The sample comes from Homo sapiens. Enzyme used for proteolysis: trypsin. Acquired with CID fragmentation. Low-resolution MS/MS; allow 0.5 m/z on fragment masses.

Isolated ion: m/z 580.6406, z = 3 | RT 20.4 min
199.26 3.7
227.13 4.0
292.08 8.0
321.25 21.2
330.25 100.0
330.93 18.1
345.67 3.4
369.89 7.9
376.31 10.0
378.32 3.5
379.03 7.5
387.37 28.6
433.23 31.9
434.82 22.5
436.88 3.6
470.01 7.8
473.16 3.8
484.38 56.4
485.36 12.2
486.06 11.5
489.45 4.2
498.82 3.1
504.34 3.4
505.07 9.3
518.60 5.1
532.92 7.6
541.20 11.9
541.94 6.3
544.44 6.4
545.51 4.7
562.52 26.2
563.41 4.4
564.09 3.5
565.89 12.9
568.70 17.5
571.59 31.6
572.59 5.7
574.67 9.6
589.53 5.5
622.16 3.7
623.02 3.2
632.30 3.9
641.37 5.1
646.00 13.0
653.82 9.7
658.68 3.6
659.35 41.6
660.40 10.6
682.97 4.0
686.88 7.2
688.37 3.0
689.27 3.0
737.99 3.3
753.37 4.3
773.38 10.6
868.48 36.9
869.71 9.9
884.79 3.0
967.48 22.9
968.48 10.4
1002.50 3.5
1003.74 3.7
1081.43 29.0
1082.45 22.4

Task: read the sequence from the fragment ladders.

Charge 3+ and m/z 580.6406 put the neutral mass of the precursor at 1738.900 Da.

y ions, from the C-terminus, starting at water plus a proton (19.018):
y1 376.31: +357.29 = K(+229.16)
y2 433.23: +56.92 = G
y3 562.52: +129.29 = E
y4 659.35: +96.83 = P
y5 773.38: +114.03 = N
Mass difference, last y ion to MH+: 966.53 = a stretch of undetermined residues

b series, reading in from the N-terminus, initial value a proton (1.007):
b 622.16: +621.15 = a stretch of undetermined residues
b 753.37: +131.21 = M
b 868.48: +115.11 = D
b 967.48: +99.00 = V
b 1081.43: +113.95 = N

Reading, N- to C-terminus: [621.15 Da]MDVNPEGK(+229.16) (unresolved stretches are given as masses).

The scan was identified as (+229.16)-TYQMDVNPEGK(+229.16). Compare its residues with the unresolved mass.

621.15 = (+229.16)-TYQ (calculated 621.333)
Its calculated mass is 1738.897 Da, and the precursor gives 1738.900.

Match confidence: confident
Fragment assignments:
330.25: y4²⁺
376.31: y1
387.37: y5²⁺
433.23: y2
434.82: b5²⁺
436.88: y6²⁺
484.38: b6²⁺
541.20: b7²⁺
562.52: y3
563.41: y3 M+1
574.67: p-H2O³⁺
622.16: b3
641.37: y4-H2O
659.35: y4
660.40: y4 M+1
682.97: b10²⁺
753.37: b4
773.38: y5
868.48: b5
967.48: b6
968.48: b6 M+1
1081.43: b7
1082.45: b7 M+1